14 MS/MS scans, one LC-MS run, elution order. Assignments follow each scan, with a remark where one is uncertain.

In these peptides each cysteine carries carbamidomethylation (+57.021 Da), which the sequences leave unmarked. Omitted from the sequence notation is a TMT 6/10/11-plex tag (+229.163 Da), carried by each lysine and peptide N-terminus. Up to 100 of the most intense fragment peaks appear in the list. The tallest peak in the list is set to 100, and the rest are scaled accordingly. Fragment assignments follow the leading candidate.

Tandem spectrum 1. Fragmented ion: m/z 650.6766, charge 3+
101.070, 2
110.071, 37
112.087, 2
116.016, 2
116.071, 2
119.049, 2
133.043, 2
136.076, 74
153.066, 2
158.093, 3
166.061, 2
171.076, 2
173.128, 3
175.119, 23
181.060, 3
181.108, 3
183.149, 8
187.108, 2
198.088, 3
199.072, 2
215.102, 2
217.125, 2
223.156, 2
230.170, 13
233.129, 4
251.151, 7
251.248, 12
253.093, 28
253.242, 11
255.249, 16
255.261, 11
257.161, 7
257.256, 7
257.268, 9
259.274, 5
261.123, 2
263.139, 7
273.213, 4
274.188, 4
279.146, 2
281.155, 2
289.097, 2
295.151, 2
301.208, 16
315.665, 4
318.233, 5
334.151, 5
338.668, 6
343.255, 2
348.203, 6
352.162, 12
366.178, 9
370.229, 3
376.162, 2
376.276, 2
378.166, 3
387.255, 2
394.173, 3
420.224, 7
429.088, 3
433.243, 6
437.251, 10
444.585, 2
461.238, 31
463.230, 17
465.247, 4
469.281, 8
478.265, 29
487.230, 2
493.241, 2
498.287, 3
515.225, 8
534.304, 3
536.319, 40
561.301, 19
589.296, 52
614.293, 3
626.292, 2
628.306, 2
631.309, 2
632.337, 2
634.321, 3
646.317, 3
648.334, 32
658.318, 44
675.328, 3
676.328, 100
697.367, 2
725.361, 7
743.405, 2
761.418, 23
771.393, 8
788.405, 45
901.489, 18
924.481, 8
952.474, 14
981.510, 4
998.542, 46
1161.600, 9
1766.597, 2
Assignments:
m/z 175.119: y1
m/z 274.188: y2
m/z 437.251: y3
m/z 536.319: y4
m/z 788.405: y6
m/z 901.489: y7
m/z 998.542: y8
m/z 1161.600: y9
m/z 301.208: b1
m/z 461.238: b2
m/z 589.296: b3
m/z 676.328: b4
m/z 952.474: b6
m/z 158.093: y1-NH3
m/z 257.161: y2-NH3
m/z 420.224: y3-NH3
m/z 634.321: y5-NH3
m/z 981.510: y8-NH3
m/z 658.318: b4-H2O
m/z 273.213: a1
m/z 433.243: a2
m/z 561.301: a3
m/z 648.334: a4
m/z 924.481: a6
m/z 187.108: DV-CO internal
m/z 215.102: DV internal
m/z 223.156: LH-CO internal
m/z 233.129: YP-CO internal
m/z 251.151: LH internal
m/z 253.093: HD internal
m/z 261.123: YP internal
m/z 263.139: VY internal
m/z 289.097: CQ internal
m/z 348.203: PLH internal
m/z 352.162: HDV internal
m/z 366.178: LHD internal
m/z 378.166: DVY internal
m/z 463.230: PLHD internal
m/z 465.247: LHDV internal
m/z 515.225: HDVY internal
m/z 725.361: PLHDVY internal
m/z 101.070: Q immonium
m/z 110.071: H immonium
m/z 112.087: R-NH3 immonium
m/z 133.043: C(cam) immonium
m/z 136.076: Y immonium
m/z 230.170: tag ion
Best candidate: ACQSIYPLHDVYVR
ID confidence: 0.99
Next best: none
Elemental formula: C85[13C]4H137N22[15N]O24S
Precursor error: +2.4 ppm
Share of listed intensity explained: 76%
Backbone bonds with an ion: 12 of 13
Protein match: Small ribosomal subunit protein eS1 (RPS3A, A0A3Q2DBU0)

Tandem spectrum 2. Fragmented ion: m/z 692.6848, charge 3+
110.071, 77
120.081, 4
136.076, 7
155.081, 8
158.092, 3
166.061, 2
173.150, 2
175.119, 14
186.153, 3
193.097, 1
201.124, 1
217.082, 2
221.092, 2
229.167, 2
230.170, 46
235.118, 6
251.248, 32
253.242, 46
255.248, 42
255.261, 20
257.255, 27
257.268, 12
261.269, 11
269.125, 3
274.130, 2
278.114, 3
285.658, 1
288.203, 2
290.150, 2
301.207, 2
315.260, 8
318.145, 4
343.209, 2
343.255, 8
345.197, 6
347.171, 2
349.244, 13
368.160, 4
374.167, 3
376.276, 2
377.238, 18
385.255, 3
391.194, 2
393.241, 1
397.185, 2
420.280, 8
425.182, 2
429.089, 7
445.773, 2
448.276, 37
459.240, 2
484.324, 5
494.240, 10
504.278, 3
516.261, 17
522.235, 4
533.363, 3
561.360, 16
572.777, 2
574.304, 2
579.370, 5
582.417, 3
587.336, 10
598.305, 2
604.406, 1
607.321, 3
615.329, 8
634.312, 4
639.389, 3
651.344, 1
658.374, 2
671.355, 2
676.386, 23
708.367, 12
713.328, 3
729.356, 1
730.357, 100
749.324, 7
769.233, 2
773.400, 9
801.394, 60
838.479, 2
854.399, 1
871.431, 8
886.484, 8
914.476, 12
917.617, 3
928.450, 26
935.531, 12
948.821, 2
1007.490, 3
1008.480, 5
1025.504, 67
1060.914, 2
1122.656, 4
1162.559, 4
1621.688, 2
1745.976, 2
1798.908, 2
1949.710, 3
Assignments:
m/z 175.119: y1
m/z 391.194: y3
m/z 504.278: y4
m/z 651.344: y5
m/z 708.367: y6
m/z 871.431: y7
m/z 928.450: y8
m/z 1025.504: y9
m/z 1162.559: y10
m/z 345.197: b1
m/z 459.240: b2
m/z 516.261: b3
m/z 615.329: b4
m/z 730.357: b5
m/z 801.394: b6
m/z 914.476: b7
m/z 158.092: y1-NH3
m/z 374.167: y3-NH3
m/z 854.399: y7-NH3
m/z 1007.490: y9-H2O
m/z 1008.480: y9-NH3
m/z 572.777: y10-H2O++
m/z 598.305: b4-NH3
m/z 713.328: b5-NH3
m/z 587.336: a4
m/z 773.400: a6
m/z 886.484: a7
m/z 155.081: PG internal
m/z 193.097: GY-CO internal
m/z 201.124: LS internal
m/z 217.082: SE internal
m/z 221.092: GY internal
m/z 235.118: HP internal
m/z 278.114: GYG internal
m/z 318.145: PGY internal
m/z 368.160: YGF internal
m/z 425.182: GYGF internal
m/z 522.235: PGYGF internal
m/z 110.071: H immonium
m/z 120.081: F immonium
m/z 136.076: Y immonium
m/z 230.170: tag ion
Best candidate: DNGVDAIHPGYGFLSER
ID confidence: 0.99
Next best: none
Elemental formula: C89[13C]4H139N24[15N]O29
Precursor error: +2.4 ppm
Share of listed intensity explained: 55%
Backbone bonds with an ion: 15 of 16

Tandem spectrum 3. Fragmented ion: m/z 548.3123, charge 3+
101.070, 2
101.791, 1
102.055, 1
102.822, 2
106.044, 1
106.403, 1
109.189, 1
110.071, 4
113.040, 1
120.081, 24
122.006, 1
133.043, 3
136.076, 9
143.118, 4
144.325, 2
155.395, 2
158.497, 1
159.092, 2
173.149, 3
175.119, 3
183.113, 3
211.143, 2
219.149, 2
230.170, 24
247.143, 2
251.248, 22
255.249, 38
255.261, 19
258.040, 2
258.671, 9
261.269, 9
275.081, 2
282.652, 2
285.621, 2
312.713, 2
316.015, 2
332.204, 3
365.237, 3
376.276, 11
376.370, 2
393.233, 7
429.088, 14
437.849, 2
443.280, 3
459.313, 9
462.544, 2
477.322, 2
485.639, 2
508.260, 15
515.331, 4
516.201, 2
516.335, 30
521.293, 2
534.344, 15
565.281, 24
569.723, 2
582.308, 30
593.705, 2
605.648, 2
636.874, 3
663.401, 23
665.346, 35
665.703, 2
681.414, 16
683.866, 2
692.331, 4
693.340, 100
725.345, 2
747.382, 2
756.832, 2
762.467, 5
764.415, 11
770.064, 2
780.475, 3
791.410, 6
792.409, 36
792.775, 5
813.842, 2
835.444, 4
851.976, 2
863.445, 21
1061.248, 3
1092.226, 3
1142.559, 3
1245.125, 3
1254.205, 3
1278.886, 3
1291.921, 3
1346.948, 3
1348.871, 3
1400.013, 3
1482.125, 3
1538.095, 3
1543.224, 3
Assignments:
m/z 376.276: y1
m/z 477.322: y2
m/z 534.344: y3
m/z 681.414: y4
m/z 780.475: y5
m/z 393.233: b1
m/z 508.260: b2
m/z 565.281: b3
m/z 693.340: b4
m/z 792.409: b5
m/z 863.445: b6
m/z 459.313: y2-H2O
m/z 516.335: y3-H2O
m/z 258.671: y3-H2O++
m/z 663.401: y4-H2O
m/z 332.204: y4-H2O++
m/z 762.467: y5-H2O
m/z 365.237: a1
m/z 665.346: a4
m/z 764.415: a5
m/z 219.149: VF-CO internal
m/z 247.143: VF internal
m/z 101.070: Q immonium
m/z 120.081: F immonium
m/z 136.076: Y immonium
m/z 230.170: tag ion
Best candidate: YDGQVAVFGTK
ID confidence: 0.99
Next best: none
Elemental formula: C70[13C]8H121N15[15N]2O21
Precursor error: +1.1 ppm
Share of listed intensity explained: 60%
Backbone bonds with an ion: 10 of 10

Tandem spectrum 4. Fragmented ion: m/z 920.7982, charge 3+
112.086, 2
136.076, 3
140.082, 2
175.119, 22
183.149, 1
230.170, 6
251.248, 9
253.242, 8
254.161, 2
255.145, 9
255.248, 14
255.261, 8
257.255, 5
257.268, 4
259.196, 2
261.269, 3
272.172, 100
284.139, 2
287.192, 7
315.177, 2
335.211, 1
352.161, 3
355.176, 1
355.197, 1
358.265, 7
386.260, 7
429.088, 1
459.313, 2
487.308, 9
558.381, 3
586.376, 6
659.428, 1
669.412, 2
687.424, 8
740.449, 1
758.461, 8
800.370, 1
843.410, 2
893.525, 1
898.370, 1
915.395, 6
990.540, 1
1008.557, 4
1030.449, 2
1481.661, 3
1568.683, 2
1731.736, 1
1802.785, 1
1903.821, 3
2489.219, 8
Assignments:
m/z 175.119: y1
m/z 272.172: y2
m/z 287.192: b1
m/z 386.260: b2
m/z 487.308: b3
m/z 586.376: b4
m/z 687.424: b5
m/z 758.461: b6
m/z 1008.557: b8
m/z 2489.219: b22
m/z 254.161: y2-H2O
m/z 255.145: y2-NH3
m/z 915.395: y8-H2O
m/z 669.412: b5-H2O
m/z 740.449: b6-H2O
m/z 990.540: b8-H2O
m/z 259.196: a1
m/z 358.265: a2
m/z 459.313: a3
m/z 558.381: a4
m/z 659.428: a5
m/z 284.139: PW internal
m/z 355.176: PWA internal
m/z 355.197: SPLG internal
m/z 112.086: R-NH3 immonium
m/z 136.076: Y immonium
m/z 230.170: tag ion
Best candidate: GVTVTAYSPLGSPDRPWASSDDPR
ID confidence: 0.90
Next best: none
Elemental formula: C118[13C]4H187N32[15N]O40
Precursor error: +0.4 ppm
Share of listed intensity explained: 74%
Backbone bonds with an ion: 9 of 23
Protein match: aldose reductase (A0A3Q2FHM3)

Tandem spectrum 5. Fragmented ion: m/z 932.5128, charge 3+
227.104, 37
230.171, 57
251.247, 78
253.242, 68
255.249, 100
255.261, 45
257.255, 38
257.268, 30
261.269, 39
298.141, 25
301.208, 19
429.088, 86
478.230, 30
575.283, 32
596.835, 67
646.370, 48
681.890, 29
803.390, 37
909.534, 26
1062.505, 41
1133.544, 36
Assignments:
m/z 301.208: b1
m/z 575.283: b3
m/z 803.390: b5
m/z 1062.505: b8
m/z 1133.544: b9
m/z 230.171: tag ion
Best candidate: ANCIDSTAAPEAVFASEVKK
ID confidence: 0.90
Next best: none
Elemental formula: C114[13C]12H206N27[15N]3O38S
Precursor error: +0.8 ppm
Share of listed intensity explained: 23%
Backbone bonds with an ion: 5 of 19
Protein match: rRNA 2'-O-methyltransferase fibrillarin (A0A3Q2D3R7)

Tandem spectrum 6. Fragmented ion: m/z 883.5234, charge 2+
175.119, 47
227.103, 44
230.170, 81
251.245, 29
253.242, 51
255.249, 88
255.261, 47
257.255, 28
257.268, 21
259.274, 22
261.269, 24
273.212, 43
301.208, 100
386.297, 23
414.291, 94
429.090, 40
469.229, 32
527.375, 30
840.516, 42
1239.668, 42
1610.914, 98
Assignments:
m/z 175.119: y1
m/z 1239.668: y13
m/z 301.208: b1
m/z 414.291: b2
m/z 527.375: b3
m/z 840.516: b8
m/z 273.212: a1
m/z 386.297: a2
m/z 227.103: PE internal
m/z 469.229: PEIE internal
m/z 230.170: tag ion
Best candidate: ALIAGGGAPEIELAVR
ID confidence: 0.90
Next best: none
Elemental formula: C76[13C]4H137N20[15N]O23
Precursor error: +1.2 ppm
Share of listed intensity explained: 56%
Backbone bonds with an ion: 5 of 15
Protein match: T-complex protein 1 subunit delta (A0A3Q2D650)

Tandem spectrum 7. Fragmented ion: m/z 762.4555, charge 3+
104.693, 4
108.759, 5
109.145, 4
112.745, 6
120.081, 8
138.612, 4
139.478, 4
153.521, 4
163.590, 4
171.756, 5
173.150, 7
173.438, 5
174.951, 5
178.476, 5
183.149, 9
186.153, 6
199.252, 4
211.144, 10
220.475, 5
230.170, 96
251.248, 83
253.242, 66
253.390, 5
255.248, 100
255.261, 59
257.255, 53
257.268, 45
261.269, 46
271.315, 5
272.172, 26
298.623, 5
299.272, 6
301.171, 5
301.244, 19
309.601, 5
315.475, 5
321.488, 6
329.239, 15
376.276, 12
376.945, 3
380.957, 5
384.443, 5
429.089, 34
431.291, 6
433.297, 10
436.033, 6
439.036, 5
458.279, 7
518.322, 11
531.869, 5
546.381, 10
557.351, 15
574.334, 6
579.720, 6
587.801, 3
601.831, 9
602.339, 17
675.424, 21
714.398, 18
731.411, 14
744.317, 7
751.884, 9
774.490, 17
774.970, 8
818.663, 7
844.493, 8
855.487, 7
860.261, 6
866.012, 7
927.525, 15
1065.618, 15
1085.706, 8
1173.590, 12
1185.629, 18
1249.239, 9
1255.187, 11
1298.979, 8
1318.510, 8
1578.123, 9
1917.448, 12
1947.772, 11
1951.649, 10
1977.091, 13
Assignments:
m/z 376.276: y1
m/z 433.297: y2
m/z 546.381: y3
m/z 675.424: y4
m/z 774.490: y5
m/z 329.239: b1
m/z 557.351: b3
m/z 731.411: b5
m/z 844.493: b6
m/z 601.831: b9++
m/z 1185.629: b9-NH3
m/z 301.244: a1
m/z 230.170: tag ion
Best candidate: VIDSSLSRDPLVVELGK
ID confidence: 0.90
Next best: none
Elemental formula: C96[13C]8H179N23[15N]2O31
Precursor error: +1.7 ppm
Share of listed intensity explained: 22%
Backbone bonds with an ion: 10 of 16
Protein match: peptidylprolyl isomerase (A0A3Q2C6Y7)

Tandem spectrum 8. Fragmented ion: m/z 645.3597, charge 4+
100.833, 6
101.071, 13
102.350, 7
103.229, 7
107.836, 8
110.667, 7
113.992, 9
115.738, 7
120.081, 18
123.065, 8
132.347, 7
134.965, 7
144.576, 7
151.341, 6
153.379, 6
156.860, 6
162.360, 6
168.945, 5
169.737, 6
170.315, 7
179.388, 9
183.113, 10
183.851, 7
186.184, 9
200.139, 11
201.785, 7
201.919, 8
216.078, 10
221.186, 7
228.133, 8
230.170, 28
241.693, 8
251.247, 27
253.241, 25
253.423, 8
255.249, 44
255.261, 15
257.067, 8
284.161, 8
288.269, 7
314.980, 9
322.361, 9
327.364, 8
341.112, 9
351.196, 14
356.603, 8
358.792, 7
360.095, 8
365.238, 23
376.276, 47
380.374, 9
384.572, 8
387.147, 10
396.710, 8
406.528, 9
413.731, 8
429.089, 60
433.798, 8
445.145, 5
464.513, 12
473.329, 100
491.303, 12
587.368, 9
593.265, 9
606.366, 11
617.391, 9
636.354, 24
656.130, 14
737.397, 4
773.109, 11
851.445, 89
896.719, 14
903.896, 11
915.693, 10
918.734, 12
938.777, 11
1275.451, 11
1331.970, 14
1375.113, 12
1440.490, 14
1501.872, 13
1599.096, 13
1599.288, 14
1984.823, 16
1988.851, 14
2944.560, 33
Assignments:
m/z 376.276: y1
m/z 473.329: y2
m/z 587.368: y3
m/z 636.354: b4
m/z 737.397: b5
m/z 851.445: b6
m/z 101.071: Q immonium
m/z 120.081: F immonium
m/z 230.170: tag ion
Best candidate: FTASTNIQVVGDDLTVTNPK
ID confidence: 0.90
Next best: none
Elemental formula: C108[13C]8H190N26[15N]2O37
Precursor error: +1.6 ppm
Share of listed intensity explained: 28%
Backbone bonds with an ion: 6 of 19

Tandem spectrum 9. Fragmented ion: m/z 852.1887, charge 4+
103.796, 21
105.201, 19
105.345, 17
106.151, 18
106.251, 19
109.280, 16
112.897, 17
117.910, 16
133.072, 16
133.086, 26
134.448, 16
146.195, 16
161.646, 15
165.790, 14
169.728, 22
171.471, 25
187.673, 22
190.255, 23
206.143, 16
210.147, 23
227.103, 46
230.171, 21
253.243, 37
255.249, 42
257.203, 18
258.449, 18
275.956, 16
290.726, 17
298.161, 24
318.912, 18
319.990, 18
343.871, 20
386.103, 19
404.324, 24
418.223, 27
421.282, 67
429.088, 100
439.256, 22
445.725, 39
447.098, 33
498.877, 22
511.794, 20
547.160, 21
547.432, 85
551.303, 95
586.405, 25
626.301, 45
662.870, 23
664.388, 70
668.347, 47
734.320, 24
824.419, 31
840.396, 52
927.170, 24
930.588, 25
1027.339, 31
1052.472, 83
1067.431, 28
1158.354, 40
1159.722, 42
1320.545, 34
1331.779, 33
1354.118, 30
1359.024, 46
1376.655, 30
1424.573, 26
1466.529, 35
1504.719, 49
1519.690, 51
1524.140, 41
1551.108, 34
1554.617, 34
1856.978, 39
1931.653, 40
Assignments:
m/z 668.347: y5
m/z 840.396: y7
m/z 1052.472: y9
m/z 551.303: b3
m/z 664.388: b4
m/z 824.419: b5
m/z 230.171: tag ion
Best candidate: YASICQQNGLVPIVEPEILPDGDHDLQR
ID confidence: 0.90
Next best: none
Elemental formula: C146[13C]4H238N39[15N]O48S
Precursor error: +0.6 ppm
Share of listed intensity explained: 17%
Backbone bonds with an ion: 6 of 27
Protein match: Fructose-bisphosphate aldolase (A0A3Q2GRH8)

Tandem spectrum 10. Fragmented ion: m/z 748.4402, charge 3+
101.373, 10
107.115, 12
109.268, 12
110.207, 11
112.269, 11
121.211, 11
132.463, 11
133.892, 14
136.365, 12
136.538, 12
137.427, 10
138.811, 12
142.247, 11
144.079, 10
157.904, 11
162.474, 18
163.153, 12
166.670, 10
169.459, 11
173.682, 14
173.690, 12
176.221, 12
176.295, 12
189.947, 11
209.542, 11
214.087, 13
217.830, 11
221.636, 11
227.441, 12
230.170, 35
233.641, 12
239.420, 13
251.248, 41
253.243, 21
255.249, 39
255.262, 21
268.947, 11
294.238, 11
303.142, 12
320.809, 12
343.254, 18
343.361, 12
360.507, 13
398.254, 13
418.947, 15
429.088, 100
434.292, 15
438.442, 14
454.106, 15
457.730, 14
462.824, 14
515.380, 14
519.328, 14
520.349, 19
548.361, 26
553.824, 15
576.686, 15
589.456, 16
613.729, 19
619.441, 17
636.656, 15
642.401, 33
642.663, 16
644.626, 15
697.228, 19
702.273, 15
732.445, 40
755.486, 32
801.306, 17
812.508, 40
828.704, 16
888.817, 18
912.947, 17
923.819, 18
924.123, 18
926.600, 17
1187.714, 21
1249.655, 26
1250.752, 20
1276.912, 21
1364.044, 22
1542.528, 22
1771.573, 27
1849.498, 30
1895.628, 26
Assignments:
m/z 548.361: y3
m/z 732.445: y5
m/z 343.254: b1
m/z 642.401: b4
m/z 755.486: b5
m/z 812.508: b6
m/z 1250.752: b10-H2O
m/z 230.170: tag ion
Best candidate: LLEGIGLETLENPSATK
ID confidence: 0.90
Next best: none
Elemental formula: C94[13C]8H173N21[15N]2O32
Precursor error: +7.2 ppm
Share of listed intensity explained: 16%
Backbone bonds with an ion: 6 of 16

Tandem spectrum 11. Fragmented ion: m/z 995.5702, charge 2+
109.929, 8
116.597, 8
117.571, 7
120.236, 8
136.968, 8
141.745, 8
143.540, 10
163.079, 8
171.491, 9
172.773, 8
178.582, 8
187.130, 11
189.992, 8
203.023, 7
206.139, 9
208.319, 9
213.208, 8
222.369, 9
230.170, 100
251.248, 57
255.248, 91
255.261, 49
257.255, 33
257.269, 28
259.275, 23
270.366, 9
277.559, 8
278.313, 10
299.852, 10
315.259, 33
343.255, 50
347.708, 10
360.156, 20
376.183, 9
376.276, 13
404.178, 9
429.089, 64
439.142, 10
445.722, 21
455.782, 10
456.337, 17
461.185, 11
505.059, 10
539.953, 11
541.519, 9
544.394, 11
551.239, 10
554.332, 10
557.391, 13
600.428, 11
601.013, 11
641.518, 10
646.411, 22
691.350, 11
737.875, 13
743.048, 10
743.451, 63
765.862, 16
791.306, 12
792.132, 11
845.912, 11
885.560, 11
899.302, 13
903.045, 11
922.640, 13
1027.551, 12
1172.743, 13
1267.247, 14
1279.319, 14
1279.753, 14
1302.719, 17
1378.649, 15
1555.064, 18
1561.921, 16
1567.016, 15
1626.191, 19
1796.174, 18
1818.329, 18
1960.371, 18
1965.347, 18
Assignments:
m/z 376.276: y1
m/z 646.411: y4
m/z 343.255: b1
m/z 456.337: b2
m/z 557.391: b3
m/z 743.451: b5
m/z 315.259: a1
m/z 230.170: tag ion
Best candidate: LLTADPFDLEAQAK
ID confidence: 0.55
Next best: something else - 0.45

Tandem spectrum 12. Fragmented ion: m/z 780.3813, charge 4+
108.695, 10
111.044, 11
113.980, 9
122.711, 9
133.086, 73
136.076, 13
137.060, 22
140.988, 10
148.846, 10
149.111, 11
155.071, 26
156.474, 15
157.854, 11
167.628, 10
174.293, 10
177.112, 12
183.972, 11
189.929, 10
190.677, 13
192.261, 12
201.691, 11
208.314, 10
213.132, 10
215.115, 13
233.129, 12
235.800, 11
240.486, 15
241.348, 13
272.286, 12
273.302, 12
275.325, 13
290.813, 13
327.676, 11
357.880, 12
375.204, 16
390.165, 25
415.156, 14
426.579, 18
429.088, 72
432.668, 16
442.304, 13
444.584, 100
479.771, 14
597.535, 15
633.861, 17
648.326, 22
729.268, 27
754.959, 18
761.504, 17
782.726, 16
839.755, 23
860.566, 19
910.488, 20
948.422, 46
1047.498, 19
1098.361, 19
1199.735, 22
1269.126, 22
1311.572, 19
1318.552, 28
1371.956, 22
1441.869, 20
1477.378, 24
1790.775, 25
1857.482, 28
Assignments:
m/z 910.488: y8
m/z 648.326: b4
m/z 948.422: b7
m/z 1047.498: b8
m/z 215.115: y2-NH3
m/z 136.076: Y immonium
Best candidate: MDATANDVPSPYEVSGFPTIYFSPAGR
ID confidence: 0.60
Next best: something else - 0.40

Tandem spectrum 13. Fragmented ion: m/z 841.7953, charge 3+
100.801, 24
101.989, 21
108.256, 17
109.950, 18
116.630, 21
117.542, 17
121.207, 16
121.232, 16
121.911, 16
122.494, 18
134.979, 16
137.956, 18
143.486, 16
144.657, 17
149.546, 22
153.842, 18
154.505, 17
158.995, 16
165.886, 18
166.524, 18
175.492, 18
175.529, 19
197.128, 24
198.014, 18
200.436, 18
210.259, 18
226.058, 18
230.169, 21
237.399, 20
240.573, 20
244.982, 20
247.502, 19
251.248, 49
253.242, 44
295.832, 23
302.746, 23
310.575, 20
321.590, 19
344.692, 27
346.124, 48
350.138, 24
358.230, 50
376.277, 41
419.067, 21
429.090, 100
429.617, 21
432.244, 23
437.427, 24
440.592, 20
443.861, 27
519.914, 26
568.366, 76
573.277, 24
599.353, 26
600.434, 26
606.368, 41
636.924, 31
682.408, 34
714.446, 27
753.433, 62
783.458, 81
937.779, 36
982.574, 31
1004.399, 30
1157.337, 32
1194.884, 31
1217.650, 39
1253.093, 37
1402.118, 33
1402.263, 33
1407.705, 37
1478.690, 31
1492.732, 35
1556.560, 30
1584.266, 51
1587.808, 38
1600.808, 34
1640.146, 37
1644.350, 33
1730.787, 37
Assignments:
m/z 376.277: y1
m/z 606.368: y3
m/z 753.433: y4
m/z 358.230: b2
m/z 568.366: b4
m/z 682.408: b5
m/z 783.458: b6
m/z 230.169: tag ion
Best candidate: GAPLNTPVTEDVFSIFTEK
ID confidence: 0.90
Next best: none
Elemental formula: C110[13C]8H185N23[15N]2O35
Precursor error: -1.3 ppm
Share of listed intensity explained: 18%
Backbone bonds with an ion: 7 of 18
Protein match: Electron transfer flavoprotein-ubiquinone oxidoreductase (A0A3Q2DRP8)

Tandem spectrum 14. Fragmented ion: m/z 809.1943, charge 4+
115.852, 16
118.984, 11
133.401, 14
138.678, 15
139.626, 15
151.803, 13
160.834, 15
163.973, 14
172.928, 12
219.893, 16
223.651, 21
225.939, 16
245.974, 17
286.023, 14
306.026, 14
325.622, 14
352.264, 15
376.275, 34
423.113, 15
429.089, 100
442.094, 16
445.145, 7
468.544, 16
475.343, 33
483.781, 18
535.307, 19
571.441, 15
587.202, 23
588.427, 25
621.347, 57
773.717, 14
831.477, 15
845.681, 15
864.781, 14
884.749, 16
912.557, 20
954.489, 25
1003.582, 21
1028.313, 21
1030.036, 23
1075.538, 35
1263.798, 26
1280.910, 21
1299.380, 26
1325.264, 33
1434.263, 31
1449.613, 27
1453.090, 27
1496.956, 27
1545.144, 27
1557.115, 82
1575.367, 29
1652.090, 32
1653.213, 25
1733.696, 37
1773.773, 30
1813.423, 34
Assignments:
m/z 376.275: y1
m/z 475.343: y2
m/z 588.427: y3
m/z 621.347: b3
m/z 831.477: b5
m/z 1075.538: b7
Best candidate: YVEPIEDVPCGNIVGLVGVDQYLVK
ID confidence: 0.90
Next best: none
Elemental formula: C142[13C]8H239N31[15N]2O43S
Precursor error: +0.7 ppm
Share of listed intensity explained: 15%
Backbone bonds with an ion: 6 of 24

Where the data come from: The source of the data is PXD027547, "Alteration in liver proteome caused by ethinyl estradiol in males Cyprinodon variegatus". Organism: Cyprinodon variegatus. The study asks how the synthetic estrogen ethinyl estradiol changes the liver proteome of adult male sheepshead minnow. Fish were exposed to 100 ng/L ethinyl estradiol or a DMSO solvent control for 7 days. Five pools per treatment, each of three fish, were labelled in one TMT10-plex set and split into 8 fractions. Recorded for this sample: run type: fraction series; material: liver; sex: male; TMT mix: 5 ethinyl estradiol 100 ng/L pools and 5 solvent control (DMSO) pools; time: 7 days exposure. The peptides come from proteins digested with trypsin. MS instrument: LTQ Orbitrap Elite.